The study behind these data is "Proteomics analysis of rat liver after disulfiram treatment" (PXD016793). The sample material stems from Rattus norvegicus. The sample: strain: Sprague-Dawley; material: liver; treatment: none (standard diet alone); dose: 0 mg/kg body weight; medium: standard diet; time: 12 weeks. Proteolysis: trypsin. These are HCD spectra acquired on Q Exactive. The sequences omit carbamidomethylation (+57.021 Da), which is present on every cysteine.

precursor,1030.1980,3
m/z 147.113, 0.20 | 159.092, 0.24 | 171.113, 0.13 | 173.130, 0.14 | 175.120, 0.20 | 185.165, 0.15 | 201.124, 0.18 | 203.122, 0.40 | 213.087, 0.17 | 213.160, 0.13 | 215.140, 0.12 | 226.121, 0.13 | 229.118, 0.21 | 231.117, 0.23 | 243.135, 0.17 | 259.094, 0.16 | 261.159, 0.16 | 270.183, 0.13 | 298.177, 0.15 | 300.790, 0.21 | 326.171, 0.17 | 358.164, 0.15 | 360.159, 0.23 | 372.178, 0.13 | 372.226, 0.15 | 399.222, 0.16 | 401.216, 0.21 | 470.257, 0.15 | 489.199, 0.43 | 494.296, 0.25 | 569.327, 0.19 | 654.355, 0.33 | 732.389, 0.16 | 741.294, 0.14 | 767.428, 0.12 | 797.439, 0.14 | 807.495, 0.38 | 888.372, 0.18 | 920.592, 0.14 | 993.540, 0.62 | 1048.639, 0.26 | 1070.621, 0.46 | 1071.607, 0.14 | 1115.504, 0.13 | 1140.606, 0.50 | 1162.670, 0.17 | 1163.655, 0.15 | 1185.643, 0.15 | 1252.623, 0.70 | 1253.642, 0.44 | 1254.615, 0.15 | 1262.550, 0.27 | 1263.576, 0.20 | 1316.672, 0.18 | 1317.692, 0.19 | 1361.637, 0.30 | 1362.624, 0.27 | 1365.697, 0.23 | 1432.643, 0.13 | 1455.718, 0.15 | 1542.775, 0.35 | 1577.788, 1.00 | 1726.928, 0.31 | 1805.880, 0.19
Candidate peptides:
#1 MVEEIGVELAVLDLPDLPEDELAHSVQK - 90%
Formula: C136H222N32O47S; Calculated monoisotopic mass: 3087.5686 Da; Bonds covered: 8 of 27; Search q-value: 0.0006; Precursor neutral mass: 3087.572 Da; Order not fixed by the main ion series: M1-V2, I5-L12, D13-L14, P15-D16, P18-Q27
Peak assignments:
m/z 147.113, 0.20 <y1> | 159.092, 0.24 <n/a> | 171.113, 0.13 <n/a> | 173.130, 0.14 <n/a> | 175.120, 0.20 <n/a> | 185.165, 0.15 <n/a> | 201.124, 0.18 <n/a> | 203.122, 0.40 <a2> | 213.087, 0.17 <n/a> | 213.160, 0.13 <n/a> | 215.140, 0.12 <n/a> | 226.121, 0.13 <n/a> | 229.118, 0.21 <n/a> | 231.117, 0.23 <b2> | 243.135, 0.17 <n/a> | 259.094, 0.16 <n/a> | 261.159, 0.16 <n/a> | 270.183, 0.13 <int. IGV> | 298.177, 0.15 <n/a> | 300.790, 0.21 <n/a> | 326.171, 0.17 <int. DLP> | 358.164, 0.15 <n/a> | 360.159, 0.23 <b3> | 372.178, 0.13 <int. EEI> | 372.226, 0.15 <n/a> | 399.222, 0.16 <int. EIGV> | 401.216, 0.21 <n/a> | 470.257, 0.15 <n/a> | 489.199, 0.43 <b4> | 494.296, 0.25 <n/a> | 569.327, 0.19 <n/a> | 654.355, 0.33 <n/a> | 732.389, 0.16 <n/a> | 741.294, 0.14 <n/a> | 767.428, 0.12 <n/a> | 797.439, 0.14 <n/a> | 807.495, 0.38 <n/a> | 888.372, 0.18 <n/a> | 920.592, 0.14 <n/a> | 993.540, 0.62 <n/a> | 1048.639, 0.26 <n/a> | 1070.621, 0.46 <n/a> | 1071.607, 0.14 <n/a> | 1115.504, 0.13 <n/a> | 1140.606, 0.50 <n/a> | 1162.670, 0.17 <n/a> | 1163.655, 0.15 <n/a> | 1185.643, 0.15 <n/a> | 1252.623, 0.70 <y11> | 1253.642, 0.44 <n/a> | 1254.615, 0.15 <n/a> | 1262.550, 0.27 <n/a> | 1263.576, 0.20 <n/a> | 1316.672, 0.18 <n/a> | 1317.692, 0.19 <n/a> | 1361.637, 0.30 <n/a> | 1362.624, 0.27 <n/a> | 1365.697, 0.23 <y12> | 1432.643, 0.13 <n/a> | 1455.718, 0.15 <n/a> | 1542.775, 0.35 <n/a> | 1577.788, 1.00 <y14> | 1726.928, 0.31 <n/a> | 1805.880, 0.19 <y16>